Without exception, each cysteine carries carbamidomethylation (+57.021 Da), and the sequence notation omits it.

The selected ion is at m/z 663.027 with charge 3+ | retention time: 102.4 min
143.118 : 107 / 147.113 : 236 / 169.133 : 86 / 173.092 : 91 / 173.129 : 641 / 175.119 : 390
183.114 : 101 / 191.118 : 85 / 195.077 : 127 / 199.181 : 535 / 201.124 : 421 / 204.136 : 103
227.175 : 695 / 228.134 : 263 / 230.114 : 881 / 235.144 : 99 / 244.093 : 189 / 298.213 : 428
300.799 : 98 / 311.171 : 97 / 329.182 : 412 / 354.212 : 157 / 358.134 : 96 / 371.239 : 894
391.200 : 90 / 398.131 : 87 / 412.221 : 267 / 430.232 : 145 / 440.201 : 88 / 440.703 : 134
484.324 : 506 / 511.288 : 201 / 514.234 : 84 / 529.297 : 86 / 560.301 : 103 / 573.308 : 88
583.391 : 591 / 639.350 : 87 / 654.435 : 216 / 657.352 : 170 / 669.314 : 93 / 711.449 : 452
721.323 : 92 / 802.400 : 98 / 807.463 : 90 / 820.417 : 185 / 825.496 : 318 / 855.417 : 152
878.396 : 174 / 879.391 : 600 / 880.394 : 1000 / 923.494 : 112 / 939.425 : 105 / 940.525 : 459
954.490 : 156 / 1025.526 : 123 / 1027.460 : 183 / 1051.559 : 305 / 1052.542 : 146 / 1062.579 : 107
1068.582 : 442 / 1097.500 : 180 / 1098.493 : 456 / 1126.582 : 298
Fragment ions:
y1+ 175.12
internal QV 228.13
b2+ 230.11
internal QD 244.09
b3-H2O+ 311.17
b3+ 329.18
y3-NH3+ 354.21
internal QDN 358.13
y3+ 371.24
internal VQY 391.20
b4-H2O+ 412.22
b4+ 430.23
y4+ 484.32
b5-H2O+ 511.29
b5+ 529.30
y5+ 583.39
b6-H2O+ 639.35
y6+ 654.44
b6+ 657.35
y7+ 711.45
b7-H2O+ 802.40
b7+ 820.42
y8+ 825.50
y9-NH3+ 923.49
y9+ 940.53
y10-NH3+ 1051.56
y10+ 1068.58
Call: TQVTVQYVQDNGAVIPVR, probability 0.99
Modified residues: none
Intensity explained: 49%
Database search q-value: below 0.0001
Protein match: S-adenosylmethionine synthase isoform type-1 (Mat1a, P13444)
Position in protein: 183-200
Protein's organism: Rattus norvegicus
Measured neutral mass: 1986.059 Da
Probable co-eluting peptide: TVTAM[Oxidation]DVVYALK, 2+, precursor 663.85. Ions: y1+ 147.11, b2+ 201.12, y7+ 807.46, y8+ 954.49, y9+ 1025.53, y10+ 1126.58

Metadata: Species: Rattus norvegicus. Recorded for this sample: strain: Sprague-Dawley; material: liver; treatment: none (standard diet alone); dose: 0 mg/kg body weight; medium: standard diet; time: 12 weeks. Peptides were generated by digestion with trypsin. Peptides were fragmented with HCD and the spectra were recorded on Q Exactive.